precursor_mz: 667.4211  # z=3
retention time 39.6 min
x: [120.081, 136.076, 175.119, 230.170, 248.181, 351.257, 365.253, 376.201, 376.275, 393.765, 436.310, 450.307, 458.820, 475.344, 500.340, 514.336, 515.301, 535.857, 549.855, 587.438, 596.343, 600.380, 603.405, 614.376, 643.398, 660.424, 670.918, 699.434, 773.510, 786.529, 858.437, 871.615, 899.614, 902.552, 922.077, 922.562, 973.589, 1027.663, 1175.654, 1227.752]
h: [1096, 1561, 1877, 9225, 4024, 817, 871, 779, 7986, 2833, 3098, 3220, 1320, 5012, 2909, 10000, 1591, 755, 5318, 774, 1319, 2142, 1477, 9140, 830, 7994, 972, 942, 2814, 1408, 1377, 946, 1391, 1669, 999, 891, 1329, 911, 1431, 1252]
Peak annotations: y1 at 376.275; y2 at 475.344; y3 at 603.405; y4 at 660.424; y5 at 773.510; y6 at 902.552; y7 at 973.589; b3^2 at 365.253; b4 at 786.529; b4^2 at 393.765; b5 at 899.614; b5^2 at 450.307; b6 at 1027.663; b6^2 at 514.336; b7^2 at 549.855; b8 at 1227.752; b8^2 at 614.376; b9^2 at 670.918; b10^2 at 699.434; y4-NH3 at 643.398; a5 at 871.615; whole tag at 230.170
Possible identities:
- (tmt)-K(tmt)AAGLQAEIGQVK(tmt) (very strong, 99%)
Elemental formula: C81[13C]12H161N20[15N]3O24
Calculated mass: 1999.2398 Da
Mass error: +0.8 ppm
Share of listed intensity explained: 73%
Bonds covered: 10 of 12
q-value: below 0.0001
Source protein: ELKS/Rab6-interacting/CAST family member 1 (ERC1, Q8IUD2)
Residues: 460-472
Organism: Homo sapiens

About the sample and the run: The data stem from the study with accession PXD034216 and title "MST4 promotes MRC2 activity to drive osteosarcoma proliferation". organism=Homo sapiens. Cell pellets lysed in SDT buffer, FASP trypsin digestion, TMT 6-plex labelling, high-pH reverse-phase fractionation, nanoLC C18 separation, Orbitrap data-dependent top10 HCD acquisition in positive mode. The sample: strain: SaOS-2; material: osteosarcoma cells; tmt mix: MST4 overexpression and empty vector control, three replicates each. Enzymatic digestion was performed using trypsin. Fragmentation by HCD; spectra measured on Orbitrap Fusion.